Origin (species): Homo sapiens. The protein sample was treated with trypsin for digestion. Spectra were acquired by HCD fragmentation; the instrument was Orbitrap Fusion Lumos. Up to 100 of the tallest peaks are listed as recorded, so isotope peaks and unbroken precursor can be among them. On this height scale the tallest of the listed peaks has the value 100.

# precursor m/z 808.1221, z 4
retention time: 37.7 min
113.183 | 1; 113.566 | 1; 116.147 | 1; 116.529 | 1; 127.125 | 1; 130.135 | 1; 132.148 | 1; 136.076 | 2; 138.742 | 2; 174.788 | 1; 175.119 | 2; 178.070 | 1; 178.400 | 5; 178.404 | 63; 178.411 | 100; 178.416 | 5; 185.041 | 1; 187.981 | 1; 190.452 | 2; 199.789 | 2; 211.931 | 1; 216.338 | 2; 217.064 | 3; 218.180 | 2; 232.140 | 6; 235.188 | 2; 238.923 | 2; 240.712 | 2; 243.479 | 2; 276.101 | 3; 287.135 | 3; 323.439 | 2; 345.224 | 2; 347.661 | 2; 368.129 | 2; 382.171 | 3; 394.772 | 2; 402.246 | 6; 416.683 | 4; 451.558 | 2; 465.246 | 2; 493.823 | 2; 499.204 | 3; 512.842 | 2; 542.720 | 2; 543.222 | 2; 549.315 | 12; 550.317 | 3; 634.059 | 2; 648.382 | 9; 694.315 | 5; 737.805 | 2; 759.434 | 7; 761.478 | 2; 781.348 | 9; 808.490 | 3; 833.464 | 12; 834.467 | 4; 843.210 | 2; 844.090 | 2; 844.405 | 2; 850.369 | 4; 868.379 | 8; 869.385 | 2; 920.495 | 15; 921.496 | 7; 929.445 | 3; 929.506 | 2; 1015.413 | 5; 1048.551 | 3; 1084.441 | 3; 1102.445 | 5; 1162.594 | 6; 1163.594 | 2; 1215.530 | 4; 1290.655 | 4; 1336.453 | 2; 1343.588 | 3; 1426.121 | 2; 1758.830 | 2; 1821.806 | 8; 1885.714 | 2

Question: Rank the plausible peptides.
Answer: (tmtpro)-C(cam)DNSSM(ox)SLQM(ox)GYTQGANQSGQVFGLGR
Match probability: 99%

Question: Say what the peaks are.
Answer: y9 (920.50) | y5 (549.32) | y8 (833.46) | y6 (648.38) | b4 (781.35) | b5 (868.38) | y9 13C (921.50) | y4 (402.25) | y2 (232.14) | y11 (1162.59) | b6 (1015.41) | b7 (1102.45) | b3 (694.32) | y13 (1290.66) | y8 13C (834.47) | b8 (1215.53) | b5-H2O (850.37) | y5 13C (550.32) | y10 (1048.55) | b9 (1343.59) | b7-H2O (1084.44) | int. TQG (287.14) | immonium Y (136.08) | y3 (345.22) | b1 (465.25) | b5 13C (869.39) | y1 (175.12) | y11 13C (1163.59) | int. M(ox)GY (368.13) | reporter ion (130.14) | reporter ion (127.13) | reporter ion (132.15)

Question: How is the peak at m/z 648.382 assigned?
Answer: m/z 648.382 is assigned as y6, that is, the last 6 residues (VFGLGR), charge 1+.

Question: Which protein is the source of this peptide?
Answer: Calponin-2 (CNN2, Q99439), residues 240 to 266.

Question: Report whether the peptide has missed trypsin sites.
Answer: No, none.

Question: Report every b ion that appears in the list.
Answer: b1, b3, b4, b5, b6, b7, b8 and b9.